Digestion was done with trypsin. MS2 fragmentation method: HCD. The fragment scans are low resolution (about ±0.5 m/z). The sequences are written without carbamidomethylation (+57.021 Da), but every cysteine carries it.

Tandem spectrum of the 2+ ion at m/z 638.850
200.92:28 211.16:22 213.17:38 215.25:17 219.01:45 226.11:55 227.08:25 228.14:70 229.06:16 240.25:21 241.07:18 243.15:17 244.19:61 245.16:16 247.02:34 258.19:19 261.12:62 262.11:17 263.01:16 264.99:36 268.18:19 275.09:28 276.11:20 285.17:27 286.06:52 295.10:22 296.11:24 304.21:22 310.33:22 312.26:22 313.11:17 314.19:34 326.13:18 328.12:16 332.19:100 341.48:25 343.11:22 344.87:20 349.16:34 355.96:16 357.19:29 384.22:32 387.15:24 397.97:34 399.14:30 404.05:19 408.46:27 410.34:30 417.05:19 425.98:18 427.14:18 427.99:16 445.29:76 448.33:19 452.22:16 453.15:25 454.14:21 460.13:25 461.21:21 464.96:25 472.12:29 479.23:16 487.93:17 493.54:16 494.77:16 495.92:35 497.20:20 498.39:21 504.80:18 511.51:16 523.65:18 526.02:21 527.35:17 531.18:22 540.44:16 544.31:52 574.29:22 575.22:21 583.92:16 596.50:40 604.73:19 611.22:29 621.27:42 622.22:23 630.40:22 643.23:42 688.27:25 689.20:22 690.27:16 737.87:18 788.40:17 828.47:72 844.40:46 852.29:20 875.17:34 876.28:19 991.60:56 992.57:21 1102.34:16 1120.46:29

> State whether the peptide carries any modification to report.
No, none.

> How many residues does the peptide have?
Its length is 12 residues.

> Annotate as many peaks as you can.
y2 +NK (261.12); y3 +A (332.19); y4 +I (445.29); y5 +V (544.31); y6 +V (643.23); y8 +GQ (828.47); y9 +Y (991.60); y10 +E (1120.46); b3 +GVE (286.06); y2-H2O (243.15); y3-H2O (314.19); b3-H2O (268.18); a3 (258.19); y9 isotope (992.57)

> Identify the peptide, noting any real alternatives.
GVEYGQVVIANK (very strong)

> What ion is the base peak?
m/z 332.19 is identified as y3, representing the last 3 residues (ANK), charge 1+.

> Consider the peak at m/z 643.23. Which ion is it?
The peak at m/z 643.23 comes from y6, that is, the last 6 residues (VVIANK), charge 1+.

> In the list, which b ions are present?
b3.

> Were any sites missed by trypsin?
The peptide contains none.